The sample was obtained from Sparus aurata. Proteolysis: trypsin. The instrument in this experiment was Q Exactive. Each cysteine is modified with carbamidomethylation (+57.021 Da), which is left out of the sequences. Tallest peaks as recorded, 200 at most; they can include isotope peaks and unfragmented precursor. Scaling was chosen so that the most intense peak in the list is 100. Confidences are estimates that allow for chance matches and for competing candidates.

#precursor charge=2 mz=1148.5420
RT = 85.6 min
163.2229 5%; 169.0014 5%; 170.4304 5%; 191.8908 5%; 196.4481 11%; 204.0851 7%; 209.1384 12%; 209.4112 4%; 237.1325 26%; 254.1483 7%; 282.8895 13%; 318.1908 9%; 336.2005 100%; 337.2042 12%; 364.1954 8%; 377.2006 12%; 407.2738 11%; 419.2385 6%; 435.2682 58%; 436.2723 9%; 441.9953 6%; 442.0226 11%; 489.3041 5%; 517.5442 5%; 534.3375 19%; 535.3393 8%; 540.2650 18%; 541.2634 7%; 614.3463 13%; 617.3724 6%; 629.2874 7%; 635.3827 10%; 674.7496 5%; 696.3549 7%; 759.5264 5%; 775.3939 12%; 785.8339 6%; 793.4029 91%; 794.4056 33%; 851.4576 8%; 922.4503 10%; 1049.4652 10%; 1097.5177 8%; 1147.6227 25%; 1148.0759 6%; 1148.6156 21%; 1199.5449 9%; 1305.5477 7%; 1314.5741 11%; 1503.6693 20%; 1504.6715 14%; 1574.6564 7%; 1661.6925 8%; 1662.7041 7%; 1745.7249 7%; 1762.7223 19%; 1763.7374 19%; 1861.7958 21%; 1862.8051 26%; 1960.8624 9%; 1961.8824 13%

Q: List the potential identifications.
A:
1. VVHVVTSEMDNYEPGVYTEK - 0.99

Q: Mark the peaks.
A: 209.1384 is internal-VH-CO, 237.1325 is internal-VH, 254.1483 is internal-PGV, 318.1908 is b3-H2O, 336.2005 is b3, 337.2042 is b3 isotope, 377.2006 is y3, 407.2738 is a4, 435.2682 is b4, 436.2723 is b4 isotope, 534.3375 is b5, 535.3393 is b5 isotope, 540.2650 is y4, 541.2634 is y4 isotope, 617.3724 is b6-H2O, 635.3827 is b6, 696.3549 is y6, 775.3939 is y7-H2O, 793.4029 is y7, 794.4056 is y7 isotope, 851.4576 is b8, 922.4503 is y8, 1049.4652 is y18++, 1097.5177 is b10, 1199.5449 is y10, 1314.5741 is y11, 1503.6693 is b13, 1504.6715 is b13 isotope, 1574.6564 is y13, 1661.6925 is y14, 1662.7041 is y14 isotope, 1745.7249 is y15-NH3, 1762.7223 is y15, 1763.7374 is y15 isotope, 1861.7958 is y16, 1862.8051 is y16 isotope, 1960.8624 is y17, 1961.8824 is y17 isotope

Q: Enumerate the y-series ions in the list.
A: y3, y4, y6, y7, y8, y10, y11, y13, y14, y15, y16, y17 and y18.

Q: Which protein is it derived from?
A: Catenin alpha-1 (ctnna1, A0A671TZE5), residues 620 to 639.